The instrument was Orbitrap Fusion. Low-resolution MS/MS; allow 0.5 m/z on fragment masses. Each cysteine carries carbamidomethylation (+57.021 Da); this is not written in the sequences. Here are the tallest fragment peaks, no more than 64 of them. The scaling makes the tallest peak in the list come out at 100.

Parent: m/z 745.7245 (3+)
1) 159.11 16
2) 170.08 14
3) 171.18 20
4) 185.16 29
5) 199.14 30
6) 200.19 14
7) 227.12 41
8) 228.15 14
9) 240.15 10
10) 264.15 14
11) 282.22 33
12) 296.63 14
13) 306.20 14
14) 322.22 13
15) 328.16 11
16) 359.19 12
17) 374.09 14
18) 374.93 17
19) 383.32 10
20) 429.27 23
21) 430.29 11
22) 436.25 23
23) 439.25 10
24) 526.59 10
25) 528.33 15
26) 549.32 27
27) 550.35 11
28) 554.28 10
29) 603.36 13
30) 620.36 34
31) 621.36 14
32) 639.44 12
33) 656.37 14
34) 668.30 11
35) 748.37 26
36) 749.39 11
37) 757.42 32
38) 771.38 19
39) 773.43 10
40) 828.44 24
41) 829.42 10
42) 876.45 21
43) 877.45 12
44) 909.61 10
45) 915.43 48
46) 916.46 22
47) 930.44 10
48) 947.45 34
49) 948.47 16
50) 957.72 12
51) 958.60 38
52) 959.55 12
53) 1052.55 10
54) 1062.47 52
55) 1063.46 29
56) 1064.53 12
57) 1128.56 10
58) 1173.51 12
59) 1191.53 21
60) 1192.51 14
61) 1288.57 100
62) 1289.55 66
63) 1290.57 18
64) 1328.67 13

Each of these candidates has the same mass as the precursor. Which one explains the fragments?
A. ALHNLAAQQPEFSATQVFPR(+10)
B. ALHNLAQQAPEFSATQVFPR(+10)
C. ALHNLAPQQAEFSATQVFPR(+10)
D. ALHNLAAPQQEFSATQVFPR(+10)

Candidate B. b and y ion matches: 18 for A, 21 for B, 17 for C and 17 for D.

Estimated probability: 99%
Ions assigned: 282.22 -> y2; 429.27 -> y3; 528.33 -> y4; 656.37 -> y5; 757.42 -> y6; 828.44 -> y7; 915.43 -> y8; 1062.47 -> y9; 1191.53 -> y10; 1288.57 -> y11; 957.72 -> y17 2+; 322.22 -> b3; 436.25 -> b4; 549.32 -> b5; 620.36 -> b6; 748.37 -> b7; 374.93 -> b7 2+; 876.45 -> b8; 947.45 -> b9; 1173.51 -> b11; 264.15 -> y2-H2O; 930.44 -> b9-NH3; 185.16 -> y1 or b2; 550.35 -> b5 iso1; 621.36 -> b6 iso1; 749.39 -> b7 iso1; 829.42 -> y7 iso1; 877.45 -> b8 iso1; 916.46 -> y8 iso1; 948.47 -> b9 iso1; 1063.46 -> y9 iso1; 1192.51 -> y10 iso1; 1289.55 -> y11 iso1